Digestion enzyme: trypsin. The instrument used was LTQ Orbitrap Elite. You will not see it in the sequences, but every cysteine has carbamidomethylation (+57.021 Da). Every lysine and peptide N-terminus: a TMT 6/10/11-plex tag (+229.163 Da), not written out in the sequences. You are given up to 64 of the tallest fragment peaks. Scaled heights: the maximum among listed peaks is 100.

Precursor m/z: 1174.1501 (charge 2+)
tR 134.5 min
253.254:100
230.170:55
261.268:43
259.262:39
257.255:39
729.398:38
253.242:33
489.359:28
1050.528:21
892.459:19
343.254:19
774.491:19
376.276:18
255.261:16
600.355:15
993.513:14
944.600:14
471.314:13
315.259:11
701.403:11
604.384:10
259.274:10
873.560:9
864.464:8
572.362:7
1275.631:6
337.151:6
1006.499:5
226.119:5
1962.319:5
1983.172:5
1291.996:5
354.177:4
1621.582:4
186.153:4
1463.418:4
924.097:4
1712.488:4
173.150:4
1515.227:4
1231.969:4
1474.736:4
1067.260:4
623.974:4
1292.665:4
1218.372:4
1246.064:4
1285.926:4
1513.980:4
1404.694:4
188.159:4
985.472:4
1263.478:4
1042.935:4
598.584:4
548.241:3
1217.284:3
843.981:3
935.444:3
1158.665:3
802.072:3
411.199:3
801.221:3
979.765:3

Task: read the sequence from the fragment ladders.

Precursor m/z = 1174.1501, charge = 2+, neutral mass = 2346.286 Da.

Series: y; read from: C-terminus; start: water plus a proton (19.018):
y1 376.276: +357.258 = K(+229.16)
y2 489.359: +113.083 = L/I
y3 604.384: +115.025 = D
y5 774.491: +170.107 = a gap that could be A + V, or G + L/I
y6 873.560: +99.069 = V
y7 944.600: +71.040 = A
From the final y ion to the whole peptide (MH+): 1402.69 = residues not identified by this step

The b ladder begins at 1.007 (a proton) and is read from the N-terminus:
b1 343.254: +342.247 = L/I with the terminal +229.16
b2 471.314: +128.060 = Q
b3 600.355: +129.041 = E
b4 729.398: +129.043 = E
b5 892.459: +163.061 = Y
b6 993.513: +101.054 = T
b7 1050.528: +57.015 = G
b9 1275.631: +225.103 = a gap that could be P + Q
b11 1474.736: +199.105 = a gap that could be A + Q

Across the two ladders, b 1275.631 to the complement of y 944.600: 128.07 = Q

Putting the steps together: LQEEYTG(225.103 Da)QAV(170.107 Da)DLK. This is not a full sequence. Mass does not tell L from I, so L stands for either.

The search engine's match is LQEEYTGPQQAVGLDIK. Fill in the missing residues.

PQ weighs 225.111, for the gap of 225.103.
GL weighs 170.106, for the gap of 170.107.
Whole peptide: calculated 2346.284 Da, measured 2346.286.

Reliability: confident
What each peak is: 376.276 -> y(1), 489.359 -> y(2), 604.384 -> y(3), 774.491 -> y(5), 873.560 -> y(6), 944.600 -> y(7), 343.254 -> b(1), 471.314 -> b(2), 600.355 -> b(3), 729.398 -> b(4), 892.459 -> b(5), 993.513 -> b(6), 1050.528 -> b(7), 1275.631 -> b(9), 1474.736 -> b(11), 315.259 -> a(1), 572.362 -> a(3), 701.403 -> a(4), 864.464 -> a(5), 354.177 -> internal PQQ, 411.199 -> internal GPQQ, 230.170 -> cleaved tag